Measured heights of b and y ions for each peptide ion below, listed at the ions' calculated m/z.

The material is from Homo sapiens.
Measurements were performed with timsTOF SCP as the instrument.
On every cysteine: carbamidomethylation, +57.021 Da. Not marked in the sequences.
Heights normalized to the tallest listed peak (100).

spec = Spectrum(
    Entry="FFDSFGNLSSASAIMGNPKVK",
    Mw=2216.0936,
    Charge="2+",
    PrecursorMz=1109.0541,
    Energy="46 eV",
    peaks=[(295.144,50,"b2"),(410.171,60,"b3"),(471.329,100,"y4"),(497.203,13,"b4"),(585.372,41,"y5"),(642.393,52,"y6"),(644.271,14,"b5"),(701.293,47,"b6"),(773.434,37,"y7"),(815.336,19,"b7"),(928.420,19,"b8"),(957.555,40,"y9"),(1015.452,19,"b9"),(1044.587,21,"y10"),(1115.624,14,"y11"),(1202.656,14,"y12"),(1289.688,35,"y13")]
)

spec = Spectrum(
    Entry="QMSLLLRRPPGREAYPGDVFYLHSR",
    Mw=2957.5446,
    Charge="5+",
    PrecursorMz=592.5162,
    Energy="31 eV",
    peaks=[(262.151,31,"y2"),(338.182,85,"y5(2+)"),(347.138,21,"b3"),(399.210,100,"y3"),(411.716,34,"y6(2+)"),(461.251,19,"y7(2+)"),(512.294,31,"y4"),(547.275,23,"y9(2+)"),(548.326,26,"b9(2+)"),(625.364,45,"b11(2+)"),(675.357,70,"y5"),(822.426,37,"y6"),(855.423,21,"y14(2+)"),(962.023,35,"b17(2+)"),(1019.536,32,"b18(2+)"),(1036.521,21,"y8")]
)

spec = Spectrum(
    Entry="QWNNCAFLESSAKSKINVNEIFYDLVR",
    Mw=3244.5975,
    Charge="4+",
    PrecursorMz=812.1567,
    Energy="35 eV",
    peaks=[(315.145,100,"b2"),(387.271,96,"y3"),(502.298,72,"y4"),(543.231,71,"b4"),(665.362,51,"y5"),(812.430,55,"y6"),(925.514,29,"y7"),(955.031,58,"y16(2+)")]
)

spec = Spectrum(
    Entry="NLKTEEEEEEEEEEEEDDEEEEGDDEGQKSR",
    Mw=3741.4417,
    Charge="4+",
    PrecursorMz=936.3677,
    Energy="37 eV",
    peaks=[(228.134,20,"b2"),(390.246,50,"y3"),(422.706,91,"b7(2+)"),(487.227,90,"b8(2+)"),(518.305,34,"y4"),(551.749,67,"b9(2+)"),(575.326,46,"y5"),(586.320,32,"b5"),(616.270,29,"b10(2+)"),(625.268,26,"y11(2+)"),(680.791,100,"b11(2+)"),(704.369,41,"y6"),(715.362,33,"b6"),(745.312,50,"b12(2+)"),(809.834,68,"b13(2+)"),(811.824,34,"y14(2+)"),(819.396,19,"y7"),(844.405,28,"b7"),(869.338,58,"y15(2+)"),(874.355,55,"b14(2+)"),(933.859,77,"y16(2+)"),(934.422,55,"y8"),(973.447,32,"b8"),(991.444,20,"y9"),(998.380,44,"y17(2+)"),(1062.902,49,"y18(2+)"),(1102.490,9,"b9"),(1118.425,44,"b18(2+)"),(1127.423,70,"y19(2+)"),(1249.529,23,"y11"),(1320.987,42,"y22(2+)")]
)

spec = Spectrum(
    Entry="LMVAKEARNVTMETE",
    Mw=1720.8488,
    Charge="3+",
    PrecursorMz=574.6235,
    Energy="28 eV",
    peaks=[(245.132,100,"b2"),(249.108,41,"y2"),(344.200,23,"b3"),(415.237,44,"b4"),(450.260,20,"b8(2+)"),(507.282,66,"b9(2+)"),(543.332,42,"b5"),(556.816,52,"b10(2+)"),(607.340,67,"b11(2+)"),(672.860,89,"b12(2+)"),(689.835,47,"y12(2+)"),(737.381,68,"b13(2+)"),(739.369,61,"y13(2+)"),(787.905,70,"b14(2+)"),(804.890,20,"y14(2+)"),(1050.488,32,"y9"),(1112.625,36,"b10")]
)